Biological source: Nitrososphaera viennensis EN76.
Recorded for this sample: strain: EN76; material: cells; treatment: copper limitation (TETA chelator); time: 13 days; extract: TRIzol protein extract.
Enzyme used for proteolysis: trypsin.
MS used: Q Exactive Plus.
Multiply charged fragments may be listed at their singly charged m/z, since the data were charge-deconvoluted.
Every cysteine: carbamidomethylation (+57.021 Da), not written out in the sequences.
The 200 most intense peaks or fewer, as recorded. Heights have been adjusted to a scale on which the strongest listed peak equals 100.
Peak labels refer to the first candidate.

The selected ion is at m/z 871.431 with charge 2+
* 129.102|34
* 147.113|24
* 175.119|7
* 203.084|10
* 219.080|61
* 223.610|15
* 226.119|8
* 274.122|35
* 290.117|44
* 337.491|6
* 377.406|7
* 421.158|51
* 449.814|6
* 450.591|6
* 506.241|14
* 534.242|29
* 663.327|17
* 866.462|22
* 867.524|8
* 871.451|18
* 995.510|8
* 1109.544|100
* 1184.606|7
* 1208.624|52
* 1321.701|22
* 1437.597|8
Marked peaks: y1 +K (147.113), y7 (866.462), y8 +E (995.510), y9 +N (1109.544), y10 +V (1208.624), y11 +L (1321.701), b2 +M(ox)A (219.080), b3 +A (290.117), b4 +M (421.158), b5 +L (534.242), y1-18 (129.102), b3-64 (226.119), internal AM (203.084), internal AAM (274.122)
Peptide call: M(ox)AAMLVNEFTEQTIK (confidence 90%) or MAAM(ox)LVNEFTEQTIK (confidence 5%)
These differ only in where the modification sits.
Mods: oxidation on M1 | Elemental formula: C75H124N18O25S2 | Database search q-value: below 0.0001 | From protein: 2,3-bisphosphoglycerate-independent phosphoglycerate mutase (apgM, A0A060HI05) | Protein's organism: Nitrososphaera viennensis | Neutral mass: 1740.847 Da